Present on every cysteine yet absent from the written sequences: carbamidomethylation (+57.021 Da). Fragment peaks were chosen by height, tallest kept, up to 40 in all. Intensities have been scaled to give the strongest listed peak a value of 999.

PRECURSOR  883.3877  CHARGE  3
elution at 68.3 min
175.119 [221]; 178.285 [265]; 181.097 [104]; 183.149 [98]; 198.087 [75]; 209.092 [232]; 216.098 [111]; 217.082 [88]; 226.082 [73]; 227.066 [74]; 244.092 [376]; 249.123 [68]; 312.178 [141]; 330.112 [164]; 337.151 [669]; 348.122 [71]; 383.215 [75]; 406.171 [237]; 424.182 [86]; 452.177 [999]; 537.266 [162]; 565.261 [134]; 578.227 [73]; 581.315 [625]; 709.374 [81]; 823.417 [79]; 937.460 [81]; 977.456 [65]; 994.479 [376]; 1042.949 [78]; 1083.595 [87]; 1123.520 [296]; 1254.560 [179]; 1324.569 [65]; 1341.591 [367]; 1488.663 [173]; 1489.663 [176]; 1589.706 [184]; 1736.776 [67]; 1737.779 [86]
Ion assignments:
175.119  y(1)
181.097  a(2)
209.092  b(2)
216.098  internal QD-CO
217.082  internal DT
244.092  internal QD
249.123  internal FT
312.178  y(2)
330.112  internal DTM-H2O
337.151  b(3)
348.122  internal DTM
383.215  y(3)
424.182  a(4)
452.177  b(4)
537.266  a(5)
565.261  b(5)
581.315  y(5)
709.374  y(6)
823.417  y(7)
937.460  y(8)
977.456  y(9)-NH3
994.479  y(9)
1123.520  y(10)
1254.560  y(11)
1324.569  y(12)-NH3
1341.591  y(12)
1488.663  y(13)
1489.663  y(13) 13C
1589.706  y(14)
1736.776  y(15)
1737.779  y(15) 13C
Top candidate: [Gln->pyro-Glu]-QPQDIDTMFTFSMEGNNQPTAHR - almost certain
PTMs: cyclisation to pyroglutamate on the N-terminus | Error: -0.7 ppm | Bonds covered: 18 of 22 | Neutral mass: 2647.141 Da | Residues whose order the peaks leave open: Q1-P2, D6-M8, P19-T20

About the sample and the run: The sample comes from Escherichia coli. Experimental condition: run type: fraction series; strain: K12; material: affinity pull-down eluate from cell lysate; genotype: SPA-tagged nusG; treatment: anti-FLAG pull-down, bait NusG; extract: sulfo-SDA crosslinked tryptic peptides, peptide size exclusion fraction; fraction: SEC fraction 08. The peptides come from proteins digested with trypsin. Which instrument? Orbitrap Fusion Lumos.